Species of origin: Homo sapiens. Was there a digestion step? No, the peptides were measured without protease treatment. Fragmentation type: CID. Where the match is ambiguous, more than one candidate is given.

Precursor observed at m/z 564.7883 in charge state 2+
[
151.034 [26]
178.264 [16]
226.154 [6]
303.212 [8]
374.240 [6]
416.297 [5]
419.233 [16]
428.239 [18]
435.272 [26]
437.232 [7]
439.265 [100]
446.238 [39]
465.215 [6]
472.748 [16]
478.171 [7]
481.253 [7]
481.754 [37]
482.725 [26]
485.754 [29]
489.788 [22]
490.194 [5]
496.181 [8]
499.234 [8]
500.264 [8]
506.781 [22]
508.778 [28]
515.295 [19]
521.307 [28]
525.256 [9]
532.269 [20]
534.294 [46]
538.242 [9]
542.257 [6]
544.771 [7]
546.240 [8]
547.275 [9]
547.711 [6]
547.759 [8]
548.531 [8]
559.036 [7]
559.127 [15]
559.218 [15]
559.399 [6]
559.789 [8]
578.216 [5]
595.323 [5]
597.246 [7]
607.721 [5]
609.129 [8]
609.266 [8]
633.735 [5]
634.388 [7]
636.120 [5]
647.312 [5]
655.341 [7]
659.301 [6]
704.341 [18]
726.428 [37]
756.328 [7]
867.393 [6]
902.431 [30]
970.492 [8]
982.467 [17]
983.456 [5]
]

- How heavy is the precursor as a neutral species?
  1127.562 Da, from (m/z − 1.00728) × 2.

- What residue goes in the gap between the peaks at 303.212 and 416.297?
  The residue mass of leucine or isoleucine (L/I) is 113.084, which matches the gap of 113.085.

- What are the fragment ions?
  303.212 → y2
416.297 → y3
726.428 → y5
428.239 → y6²⁺
970.492 → y7
485.754 → y7²⁺
982.467 → b8
419.233 → y6-H2O²⁺
482.725 → b8-H2O²⁺

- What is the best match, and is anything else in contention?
  GTDEYFIRK
Confidence in the match: confident
Next best: none

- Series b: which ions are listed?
  b8.